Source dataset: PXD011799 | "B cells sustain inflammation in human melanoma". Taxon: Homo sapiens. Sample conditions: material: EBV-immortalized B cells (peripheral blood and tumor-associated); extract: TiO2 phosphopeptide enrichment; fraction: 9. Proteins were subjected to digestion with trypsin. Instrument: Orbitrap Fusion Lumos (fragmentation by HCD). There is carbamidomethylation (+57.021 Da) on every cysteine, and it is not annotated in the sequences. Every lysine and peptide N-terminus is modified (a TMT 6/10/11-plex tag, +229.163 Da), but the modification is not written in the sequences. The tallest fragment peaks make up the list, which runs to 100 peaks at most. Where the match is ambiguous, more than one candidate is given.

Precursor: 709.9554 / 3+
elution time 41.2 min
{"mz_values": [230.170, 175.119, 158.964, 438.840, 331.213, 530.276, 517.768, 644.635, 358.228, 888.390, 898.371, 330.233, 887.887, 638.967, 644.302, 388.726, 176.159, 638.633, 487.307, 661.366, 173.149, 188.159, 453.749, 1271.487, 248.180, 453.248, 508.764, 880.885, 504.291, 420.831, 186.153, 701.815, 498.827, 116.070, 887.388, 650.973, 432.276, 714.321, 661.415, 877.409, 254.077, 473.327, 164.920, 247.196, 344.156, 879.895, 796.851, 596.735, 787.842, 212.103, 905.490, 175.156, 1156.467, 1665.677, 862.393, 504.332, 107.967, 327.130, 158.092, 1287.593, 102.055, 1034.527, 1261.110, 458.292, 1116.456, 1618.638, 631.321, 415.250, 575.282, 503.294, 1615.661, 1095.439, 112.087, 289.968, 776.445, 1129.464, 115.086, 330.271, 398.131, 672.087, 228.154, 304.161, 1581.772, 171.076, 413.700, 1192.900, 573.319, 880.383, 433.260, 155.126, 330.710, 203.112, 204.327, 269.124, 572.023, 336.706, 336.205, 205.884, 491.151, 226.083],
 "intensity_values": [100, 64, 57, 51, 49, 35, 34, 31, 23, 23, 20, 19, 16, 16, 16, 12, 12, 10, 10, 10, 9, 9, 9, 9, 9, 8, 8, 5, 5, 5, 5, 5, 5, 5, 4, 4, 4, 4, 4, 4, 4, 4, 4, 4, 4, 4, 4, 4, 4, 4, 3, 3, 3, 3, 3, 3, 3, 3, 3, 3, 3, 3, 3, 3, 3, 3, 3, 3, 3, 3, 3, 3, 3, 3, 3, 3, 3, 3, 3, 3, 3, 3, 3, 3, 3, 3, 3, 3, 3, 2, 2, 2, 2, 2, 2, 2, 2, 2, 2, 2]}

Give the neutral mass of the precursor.
Applying (m/z − 1.00728) × 3 yields 2126.844 Da.

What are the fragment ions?
y1	175.12
y2	304.16
y3	661.42
y3 2+	331.21
y4	776.45
y4 2+	388.73
y5	905.49
y5 2+	453.25
y6	1034.53
y6 2+	517.77
y7 2+	575.28
b1	358.23
b2	415.25
b3	530.28
y1-NH3	158.09
y6-H2O 2+	508.76
b5-H3PO4	714.32
a1	330.23
E immonium	102.06
R-NH3 immonium	112.09
tag ion	230.17
y5 2+ isotope	453.75

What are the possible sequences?
QGDDS(ph)S(ph)DEEDKER
Certainty: almost certain, 99%
Could also be: none found